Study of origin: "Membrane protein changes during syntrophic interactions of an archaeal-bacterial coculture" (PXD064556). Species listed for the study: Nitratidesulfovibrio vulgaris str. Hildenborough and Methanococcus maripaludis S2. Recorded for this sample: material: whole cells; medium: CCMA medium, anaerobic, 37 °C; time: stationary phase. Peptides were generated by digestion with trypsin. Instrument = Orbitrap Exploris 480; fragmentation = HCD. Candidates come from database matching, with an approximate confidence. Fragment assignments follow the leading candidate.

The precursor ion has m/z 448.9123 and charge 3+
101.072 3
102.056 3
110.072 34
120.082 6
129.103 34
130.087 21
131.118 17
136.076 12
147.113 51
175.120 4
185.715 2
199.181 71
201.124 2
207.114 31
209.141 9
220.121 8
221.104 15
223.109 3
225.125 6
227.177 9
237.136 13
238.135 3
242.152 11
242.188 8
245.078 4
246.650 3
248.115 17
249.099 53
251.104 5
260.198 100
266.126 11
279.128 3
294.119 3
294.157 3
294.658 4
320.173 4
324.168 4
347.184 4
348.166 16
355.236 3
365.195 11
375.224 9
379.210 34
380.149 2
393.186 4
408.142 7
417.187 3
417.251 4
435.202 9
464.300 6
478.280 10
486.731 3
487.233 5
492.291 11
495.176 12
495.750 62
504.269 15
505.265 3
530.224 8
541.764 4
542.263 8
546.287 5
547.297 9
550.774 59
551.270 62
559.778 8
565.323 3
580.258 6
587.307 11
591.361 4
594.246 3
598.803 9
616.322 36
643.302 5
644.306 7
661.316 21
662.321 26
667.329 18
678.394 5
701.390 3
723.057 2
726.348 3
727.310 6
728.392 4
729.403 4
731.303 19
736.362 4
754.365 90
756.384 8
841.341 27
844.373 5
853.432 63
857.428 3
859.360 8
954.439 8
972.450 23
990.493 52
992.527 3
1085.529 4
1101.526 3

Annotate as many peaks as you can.
147.113  y1 +K
260.198  y2 +L
375.224  y3 +D
504.269  y4 +E
667.329  y5 +Y
754.365  y6 +S
853.432  y7 +V
990.493  y8 +H
495.750  y8++
559.778  y9++ +Q
616.322  y10++ +I
227.177  b2 +II
355.236  b3 +Q
492.291  b4 +H
246.650  b4++
591.361  b5 +V
678.394  b6 +S
1085.529  b9 +YED
129.103  y1-H2O
130.087  y1-NH3
242.188  y2-H2O
736.362  y6-H2O
1101.526  y9-NH3
550.774  y9-H2O++
551.270  y9-NH3++
238.135  b4-NH3++
199.181  a2
464.300  a4
209.141  HV-CO internal
223.109  SY-CO internal
237.136  HV internal
242.152  IQ internal
245.078  ED internal
251.104  SY internal
266.126  QH internal
324.168  HVS internal
365.195  QHV internal
379.210  IQH internal
380.149  SYE internal
408.142  YED internal
478.280  IQHV internal
487.233  HVSY internal
495.176  SYED internal
101.072  imm Q
102.056  imm E
110.072  imm H
136.076  imm Y

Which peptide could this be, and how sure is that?
IIQHVSYEDLK
Certainty: 0.99

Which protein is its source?
Homocysteine biosynthesis enzyme sulfur-incorporation domain-containing protein (DVU_2938, Q727B7, Nitratidesulfovibrio vulgaris), residues 330 to 340.

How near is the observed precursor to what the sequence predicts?
m/z calculated: 448.9101. Resulting error: +4.9 ppm.

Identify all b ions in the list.
b2, b3, b4, b5, b6 and b9.

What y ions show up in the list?
y1, y2, y3, y4, y5, y6, y7, y8, y9 and y10.